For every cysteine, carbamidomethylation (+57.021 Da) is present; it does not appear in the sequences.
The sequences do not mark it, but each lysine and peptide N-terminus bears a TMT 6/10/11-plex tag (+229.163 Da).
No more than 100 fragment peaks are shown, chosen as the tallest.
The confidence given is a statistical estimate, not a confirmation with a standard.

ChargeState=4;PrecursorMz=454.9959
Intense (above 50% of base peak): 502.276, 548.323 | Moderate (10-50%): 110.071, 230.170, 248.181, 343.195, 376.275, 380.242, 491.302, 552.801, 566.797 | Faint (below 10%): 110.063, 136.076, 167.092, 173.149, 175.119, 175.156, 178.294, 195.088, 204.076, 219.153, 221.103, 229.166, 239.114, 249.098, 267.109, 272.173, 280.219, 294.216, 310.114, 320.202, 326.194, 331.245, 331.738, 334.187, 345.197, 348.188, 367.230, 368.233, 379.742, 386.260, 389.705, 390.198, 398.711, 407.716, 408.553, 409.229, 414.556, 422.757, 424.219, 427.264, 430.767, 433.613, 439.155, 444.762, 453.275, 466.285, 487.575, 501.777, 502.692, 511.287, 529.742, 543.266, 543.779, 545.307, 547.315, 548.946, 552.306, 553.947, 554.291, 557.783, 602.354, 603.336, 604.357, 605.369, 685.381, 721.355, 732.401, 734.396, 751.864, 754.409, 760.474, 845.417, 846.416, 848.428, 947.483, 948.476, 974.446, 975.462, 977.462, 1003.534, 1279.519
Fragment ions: 376.28 = y1, 491.30 = y2, 548.32 = y3, 685.38 = y4, 343.20 = y4++, 407.72 = y5++, 294.22 = b1++, 380.24 = b3++, 444.76 = b4++, 502.28 = b5++, 566.80 = b6++, 721.36 = b9++, 334.19 = y4-H2O++, 398.71 = y5-H2O++, 167.09 = int HG-CO, 195.09 = int HG, 239.11 = int EH-CO, 249.10 = int EH-H2O, 267.11 = int EH, 310.11 = int HGD, 439.16 = int DEHG, 110.07 = imm. H, 230.17 = tag ion
Sequence: KGDEDEHGDK, confident
PTMs: only the fixed ones | Chemical formula: C68[13C]12H128N17[15N]3O27 | Calculated mass: 1815.9571 Da | Error: -1.5 ppm | Explained intensity: 69% | Bonds covered: 8 of 9 | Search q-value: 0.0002

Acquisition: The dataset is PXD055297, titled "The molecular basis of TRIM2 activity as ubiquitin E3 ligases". The study covers Homo sapiens and Mus musculus. Lysis, reduction/alkylation, SP3 trypsin digestion, TMT isobaric labelling, pooling, offline high pH reversed-phase fractionation; nanoLC C18 with DDA on Orbitrap Fusion Lumos, positive mode. Recorded for this sample: method: TMT isobaric labelling, high pH reversed-phase fractionation, nanoLC-MS/MS DDA; fraction: fraction 7. The proteins were cleaved with trypsin. Peptides were fragmented with HCD.